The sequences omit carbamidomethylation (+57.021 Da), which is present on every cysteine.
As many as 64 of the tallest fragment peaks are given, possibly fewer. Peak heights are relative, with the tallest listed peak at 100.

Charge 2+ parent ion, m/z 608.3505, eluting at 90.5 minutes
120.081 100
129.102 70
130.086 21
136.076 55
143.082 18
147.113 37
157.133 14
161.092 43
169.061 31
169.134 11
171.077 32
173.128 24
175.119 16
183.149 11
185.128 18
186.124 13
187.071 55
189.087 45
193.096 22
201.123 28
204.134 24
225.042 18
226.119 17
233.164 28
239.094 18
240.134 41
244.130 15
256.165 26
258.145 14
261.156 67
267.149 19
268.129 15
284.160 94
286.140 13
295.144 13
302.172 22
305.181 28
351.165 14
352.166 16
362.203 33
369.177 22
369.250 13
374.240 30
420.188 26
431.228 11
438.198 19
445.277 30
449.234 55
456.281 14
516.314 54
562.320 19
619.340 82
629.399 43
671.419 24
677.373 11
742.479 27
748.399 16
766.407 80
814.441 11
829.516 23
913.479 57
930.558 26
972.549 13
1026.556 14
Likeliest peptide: EGVTSLIAAINK [almost certain, 99%]
Modified residues: none | Elemental formula: C53H94N14O18 | Backbone bonds with an ion: 10 of 11
Fragment assignments: y1 (147.11); y2 (261.16); y3 (374.24); y4 (445.28); y5 (516.31); y6 (629.40); y7 (742.48); y8 (829.52); y9 (930.56); b2 (187.07); b3 (286.14); y1-H2O (129.10); y1-NH3 (130.09); y2-NH3 (244.13); b2-H2O (169.06); b3-H2O (268.13); b4-H2O (369.18); a3 (258.15); int(IAA) (256.17); int(TSL-H2O) (284.16); int(TSL) (302.17); int(LIAA) (369.25)

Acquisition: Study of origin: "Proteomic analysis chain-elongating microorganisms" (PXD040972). Sample conditions: organism: Clostridium kluyveri-dominated enrichment culture; material: cell pellet; medium: mineral medium. Digestion was done with trypsin. Data were collected with HCD fragmentation on Q Exactive.